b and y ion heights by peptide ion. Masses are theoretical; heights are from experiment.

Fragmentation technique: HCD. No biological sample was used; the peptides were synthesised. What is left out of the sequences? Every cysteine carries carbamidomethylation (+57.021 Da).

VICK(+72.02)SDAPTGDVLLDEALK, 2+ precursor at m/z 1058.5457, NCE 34
1270.689 = 999 y12
1341.726 = 283 y13
1543.785 = 281 y15
688.388 = 236 y6
147.113 = 229 y1
801.472 = 212 y7
575.304 = 197 y5
213.160 = 180 b2
260.197 = 159 y2
900.540 = 158 y8
1072.589 = 148 y10
1456.753 = 143 y14
1015.567 = 141 y9
460.277 = 134 y4
331.234 = 96 y3
1173.636 = 75 y11
1009.012 = 67 y18 2+

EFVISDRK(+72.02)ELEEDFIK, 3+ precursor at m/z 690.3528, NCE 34
790.894 = 999 y12 2+
147.113 = 669 y1
847.431 = 598 b7
847.436 = 598 y13 2+
277.118 = 360 b2
896.970 = 279 y14 2+
689.864 = 258 y10 2+
260.197 = 240 y2
780.377 = 163 y6
407.265 = 129 y3
522.292 = 119 y4
651.335 = 105 y5
326.171 = 77 y5 2+
1547.759 = 69 b12
376.187 = 56 b3

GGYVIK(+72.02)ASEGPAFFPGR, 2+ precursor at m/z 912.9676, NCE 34
1135.553 = 999 y11
1064.516 = 762 y10
848.441 = 703 y8
848.451 = 703 b8
278.114 = 673 b3
329.193 = 658 y3
1335.669 = 641 y12
377.182 = 415 b4
1448.753 = 352 y13
476.262 = 322 y4
791.420 = 263 y7
977.484 = 228 y9
977.494 = 228 b9
175.119 = 200 y1
623.330 = 86 y5
490.266 = 77 b5
690.382 = 40 b6
232.140 = 40 y2
761.419 = 33 b7

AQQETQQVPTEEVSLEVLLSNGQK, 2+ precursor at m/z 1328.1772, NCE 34
1742.917 = 999 y16
759.436 = 541 y7
533.268 = 432 y5
913.437 = 238 b8
814.369 = 225 b7
646.352 = 191 y6
328.162 = 178 b3
200.103 = 176 b2
1187.663 = 168 y11
858.504 = 166 y8
457.204 = 151 b4
558.252 = 133 b5
446.236 = 127 y4
1841.985 = 126 y17
686.310 = 124 b6
987.547 = 119 y9

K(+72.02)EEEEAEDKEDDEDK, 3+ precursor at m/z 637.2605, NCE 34
147.113 = 999 y1
262.140 = 827 y2
993.401 = 770 y8
790.808 = 695 y13 2+
750.279 = 590 y6
330.166 = 531 b2
855.329 = 487 y14 2+
717.294 = 426 b5
459.209 = 375 b3

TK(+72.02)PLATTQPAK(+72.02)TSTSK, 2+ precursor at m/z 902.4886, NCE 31
302.171 = 999 b2
891.478 = 880 y8
1502.806 = 576 y14
751.907 = 406 y14 2+
1221.632 = 349 y11
1292.669 = 280 y12
1120.584 = 211 y10
523.272 = 159 y5
422.225 = 122 y4
1019.537 = 104 y9
399.224 = 98 b3
512.308 = 71 b4
723.388 = 63 y6
583.345 = 58 b5
234.145 = 49 y2
794.425 = 40 y7
335.193 = 39 y3
1405.753 = 39 y13
851.965 = 37 y15 2+
147.113 = 30 y1
560.796 = 15 y10 2+
1081.589 = 14 b10
541.298 = 11 b10 2+
646.838 = 10 y12 2+
446.243 = 7 y8 2+
735.396 = 7 b13 2+
684.393 = 6 b6
785.440 = 5 b7
913.499 = 5 b8
829.436 = 1 b15 2+

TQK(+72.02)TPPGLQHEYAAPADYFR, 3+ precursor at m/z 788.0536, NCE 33
916.442 = 999 y16 2+
867.915 = 252 y15 2+
485.251 = 239 y3
430.230 = 230 b3
768.367 = 225 y6
175.119 = 218 y1
1073.505 = 190 y9
230.114 = 181 b2
1339.607 = 146 y11
1202.548 = 132 y10
910.442 = 122 y8
839.405 = 111 y7
966.966 = 86 y17 2+
1467.665 = 55 y12
782.404 = 48 b7
1289.648 = 46 b11
1734.823 = 45 y15
819.389 = 43 y14 2+
531.277 = 42 b4
671.315 = 36 y5
1067.024 = 24 y18 2+
384.687 = 23 y6 2+
322.187 = 22 y2
670.307 = 22 y11 2+
1637.771 = 21 y14
1831.876 = 17 y16
790.878 = 15 y13 2+
600.278 = 14 y4